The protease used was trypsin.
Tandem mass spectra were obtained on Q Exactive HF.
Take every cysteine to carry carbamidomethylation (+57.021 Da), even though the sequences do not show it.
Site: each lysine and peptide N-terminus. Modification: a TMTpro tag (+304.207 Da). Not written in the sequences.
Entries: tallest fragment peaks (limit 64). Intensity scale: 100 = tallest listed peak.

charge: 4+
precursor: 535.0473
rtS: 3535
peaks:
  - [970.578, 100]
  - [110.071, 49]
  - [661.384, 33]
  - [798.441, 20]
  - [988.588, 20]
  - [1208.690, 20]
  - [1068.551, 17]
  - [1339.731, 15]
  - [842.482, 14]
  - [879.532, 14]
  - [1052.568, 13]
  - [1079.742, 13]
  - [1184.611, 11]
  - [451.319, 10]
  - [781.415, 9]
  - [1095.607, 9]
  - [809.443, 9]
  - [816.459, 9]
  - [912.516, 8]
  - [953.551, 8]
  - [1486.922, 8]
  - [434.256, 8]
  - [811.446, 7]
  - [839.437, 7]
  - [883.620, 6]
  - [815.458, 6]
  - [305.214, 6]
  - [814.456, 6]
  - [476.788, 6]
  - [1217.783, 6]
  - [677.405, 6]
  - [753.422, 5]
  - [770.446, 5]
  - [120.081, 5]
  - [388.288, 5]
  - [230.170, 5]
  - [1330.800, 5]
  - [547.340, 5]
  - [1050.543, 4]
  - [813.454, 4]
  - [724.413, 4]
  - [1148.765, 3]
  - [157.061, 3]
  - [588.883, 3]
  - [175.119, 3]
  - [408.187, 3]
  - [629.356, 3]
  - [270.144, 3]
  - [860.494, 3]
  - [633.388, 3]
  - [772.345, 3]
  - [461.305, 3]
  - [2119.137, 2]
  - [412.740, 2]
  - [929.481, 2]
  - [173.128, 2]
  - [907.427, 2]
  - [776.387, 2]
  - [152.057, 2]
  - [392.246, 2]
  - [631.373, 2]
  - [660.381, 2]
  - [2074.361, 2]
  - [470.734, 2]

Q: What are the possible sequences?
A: {"ELNHMLTDTGNRK": "very high, 99%"}

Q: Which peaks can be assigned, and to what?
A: 451.319: y1; 879.532: y5; 1095.607: y7; 1208.690: y8; 1339.731: y9; 434.256: b1; 547.340: b2; 661.384: b3; 798.441: b4; 929.481: b5; 781.415: b4-NH3; 633.388: a3; 770.446: a4; 110.071: imm. H; 305.214: whole tag

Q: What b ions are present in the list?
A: b1, b2, b3, b4 and b5.